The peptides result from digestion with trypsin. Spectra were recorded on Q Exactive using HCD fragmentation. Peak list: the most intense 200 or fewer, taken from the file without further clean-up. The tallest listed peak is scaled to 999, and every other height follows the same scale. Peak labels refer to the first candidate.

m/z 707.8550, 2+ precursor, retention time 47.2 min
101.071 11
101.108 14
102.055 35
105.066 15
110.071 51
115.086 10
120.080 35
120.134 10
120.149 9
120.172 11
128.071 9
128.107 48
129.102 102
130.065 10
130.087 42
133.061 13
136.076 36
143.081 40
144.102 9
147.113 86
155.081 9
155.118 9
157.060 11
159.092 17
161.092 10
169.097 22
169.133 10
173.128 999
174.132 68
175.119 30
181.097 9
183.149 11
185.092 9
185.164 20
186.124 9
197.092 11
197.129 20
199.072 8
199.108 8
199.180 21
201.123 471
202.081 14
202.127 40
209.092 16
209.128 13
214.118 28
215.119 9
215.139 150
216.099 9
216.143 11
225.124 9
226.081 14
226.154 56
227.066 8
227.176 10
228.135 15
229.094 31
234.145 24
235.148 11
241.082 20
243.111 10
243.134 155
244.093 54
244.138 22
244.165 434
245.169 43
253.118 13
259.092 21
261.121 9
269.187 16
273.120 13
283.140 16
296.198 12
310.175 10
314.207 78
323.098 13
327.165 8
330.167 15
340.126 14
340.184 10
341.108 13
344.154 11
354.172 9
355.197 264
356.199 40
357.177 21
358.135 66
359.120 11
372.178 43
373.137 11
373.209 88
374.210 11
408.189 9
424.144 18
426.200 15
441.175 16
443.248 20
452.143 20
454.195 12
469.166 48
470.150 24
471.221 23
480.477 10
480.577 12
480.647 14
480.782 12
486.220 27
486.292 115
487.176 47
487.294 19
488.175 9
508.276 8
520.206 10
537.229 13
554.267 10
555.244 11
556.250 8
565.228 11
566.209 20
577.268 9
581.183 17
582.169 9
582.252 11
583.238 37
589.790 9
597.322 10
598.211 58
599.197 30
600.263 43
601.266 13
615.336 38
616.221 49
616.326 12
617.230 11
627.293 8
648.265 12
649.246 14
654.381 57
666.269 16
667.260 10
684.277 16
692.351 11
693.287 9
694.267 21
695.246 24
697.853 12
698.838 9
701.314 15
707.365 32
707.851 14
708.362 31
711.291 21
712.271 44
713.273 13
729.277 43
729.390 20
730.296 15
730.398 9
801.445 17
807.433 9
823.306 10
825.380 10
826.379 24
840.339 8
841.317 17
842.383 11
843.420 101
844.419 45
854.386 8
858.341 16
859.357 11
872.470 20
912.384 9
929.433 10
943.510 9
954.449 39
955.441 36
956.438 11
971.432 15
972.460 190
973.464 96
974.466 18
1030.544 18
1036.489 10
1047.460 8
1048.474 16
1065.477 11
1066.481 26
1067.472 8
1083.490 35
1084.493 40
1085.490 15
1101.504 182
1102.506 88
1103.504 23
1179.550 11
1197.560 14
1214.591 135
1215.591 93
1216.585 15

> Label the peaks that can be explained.
y1 +K 147.113
y2 +P 244.165
y3 +E 373.209
y4 +I 486.292
y5 +E 615.336
y7 +NN 843.420
y8 +E 972.460
y9 +E 1101.504
y10 +L 1214.591
b2 +SI 201.123
b3 +L 314.207
b4 +E 443.248
y1-H2O 129.102
y1-NH3 130.087
y2-H2O 226.154
y3-H2O 355.197
y5-H2O 597.322
y8-H2O 954.449
y9-H2O 1083.490
y10-NH3 1197.560
b3-H2O 296.198
a2 173.128
parent^2 707.851
internal-IL-CO 199.180
internal-LE-CO 215.139
internal-EN-CO 216.099
internal-LE-H2O 225.124
internal-EN-H2O 226.081
internal-IL 227.176
internal-NN 229.094
internal-EE-H2O 241.082
internal-LE 243.134
internal-EN 244.093
internal-EE 259.092
internal-ENN-H2O 340.126
internal-IEP 340.184
internal-NEI 357.177
internal-ENN 358.135
internal-LEE 372.178
internal-EEN 373.137
internal-NNEI 471.221
internal-LEEN 486.220
internal-EENN 487.176
K immonium 101.108
E immonium 102.055
a2 13C 174.132
b2 13C 202.127
internal-LE-CO 13C 216.143
internal-LE 13C 244.138
y2 13C 245.169
y3-H2O 13C 356.199
y3 13C 374.210
y4 13C 487.294
internal-EENN 13C 488.175
y7 13C 844.419
y8 13C 973.464
y8 13C2 974.466
y9-H2O 13C 1084.493
y9-H2O 13C2 1085.490
y9 13C 1102.506
y9 13C2 1103.504
y10 13C 1215.591
y10 13C2 1216.585

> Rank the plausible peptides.
SILEENNEIEPK (confidence 99%)

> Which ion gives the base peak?
The ion a2 accounts for m/z 173.128: the first 2 residues (SI), charge 1+, minus CO.